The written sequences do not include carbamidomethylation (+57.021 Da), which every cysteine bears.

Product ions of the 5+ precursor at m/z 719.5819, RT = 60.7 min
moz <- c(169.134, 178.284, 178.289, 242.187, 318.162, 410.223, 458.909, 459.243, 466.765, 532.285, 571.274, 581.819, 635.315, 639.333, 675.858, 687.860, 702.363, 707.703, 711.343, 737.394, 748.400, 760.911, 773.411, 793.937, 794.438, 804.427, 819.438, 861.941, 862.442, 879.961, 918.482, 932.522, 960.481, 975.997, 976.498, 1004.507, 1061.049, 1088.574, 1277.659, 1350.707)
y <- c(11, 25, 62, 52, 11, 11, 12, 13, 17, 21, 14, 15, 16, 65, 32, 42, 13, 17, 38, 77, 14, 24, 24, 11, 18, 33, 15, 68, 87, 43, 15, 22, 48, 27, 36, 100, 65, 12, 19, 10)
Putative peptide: KDHPDLLIMVDPVIGDIDSGIYVKPDLPEAYR - 99%
Monoisotopic mass: 3592.8487 Da; Precursor mass error: +6.8 ppm; Explained intensity: 81%; Bonds covered: 18 of 31; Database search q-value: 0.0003; Species: Escherichia coli
Matched peaks:
318.162 → y5++
410.223 → b7++
458.909 → b12+++
459.243 → b12+++ isotope
466.765 → b8++
532.285 → b9++
581.819 → b10++
635.315 → y5
639.333 → b11++
675.858 → y11++
687.860 → b12++
707.703 → y19+++
737.394 → b13++
748.400 → y6
760.911 → y13++
793.937 → b14++
794.438 → b14++ isotope
804.427 → y14++
819.438 → b7
861.941 → y15++
862.442 → y15++ isotope
879.961 → b16++
918.482 → y16++
932.522 → b8
960.481 → y8
975.997 → y17++
976.498 → y17++ isotope
1004.507 → y18++
1061.049 → y19++
1088.574 → y9
1277.659 → b11
1350.707 → y11

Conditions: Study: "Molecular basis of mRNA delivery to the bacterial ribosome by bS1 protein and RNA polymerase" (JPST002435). Biological source: Escherichia coli. Conditions of this sample: fraction: peptide SEC fraction 5. Protease for the digest: trypsin. Mass spectrometer: Orbitrap Fusion Lumos. Fragmentation method: HCD.